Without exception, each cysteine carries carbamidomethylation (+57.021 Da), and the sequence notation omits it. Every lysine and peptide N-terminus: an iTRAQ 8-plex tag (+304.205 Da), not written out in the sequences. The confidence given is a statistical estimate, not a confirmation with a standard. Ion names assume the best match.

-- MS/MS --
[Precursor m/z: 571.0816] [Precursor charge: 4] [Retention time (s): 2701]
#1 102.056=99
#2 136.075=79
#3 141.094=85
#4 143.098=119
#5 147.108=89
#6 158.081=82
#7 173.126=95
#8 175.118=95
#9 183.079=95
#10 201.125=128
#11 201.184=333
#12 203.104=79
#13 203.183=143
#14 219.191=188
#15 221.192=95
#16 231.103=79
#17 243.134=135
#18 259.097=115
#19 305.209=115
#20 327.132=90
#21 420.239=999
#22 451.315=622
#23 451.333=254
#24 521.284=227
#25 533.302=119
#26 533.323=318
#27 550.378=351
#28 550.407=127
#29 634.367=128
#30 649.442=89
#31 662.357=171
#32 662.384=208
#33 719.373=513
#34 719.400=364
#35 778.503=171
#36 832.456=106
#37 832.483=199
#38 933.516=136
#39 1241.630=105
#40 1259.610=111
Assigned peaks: 451.315 (y1); 550.378 (y2); 649.442 (y3); 778.503 (y4); 420.239 (b1); 533.323 (b2); 662.357 (b3); 719.400 (b4); 832.483 (b5); 933.516 (b6); 634.367 (a3); 173.126 (internal SI-CO); 201.125 (internal SI); 243.134 (internal LE); 102.056 (E immonium)
Candidates, best first:
- DLEGLTEGASIIEVVK, 99%
Theoretical neutral mass: 2280.3038 Da; Backbone bonds with an ion: 10 of 15; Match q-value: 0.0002; Stretches of unproven order: E7-I12

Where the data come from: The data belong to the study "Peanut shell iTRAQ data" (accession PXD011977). The analysed material came from Arachis hypogaea. Protein digestion was performed with trypsin. The experiment used TripleTOF 5600 as its mass spectrometer.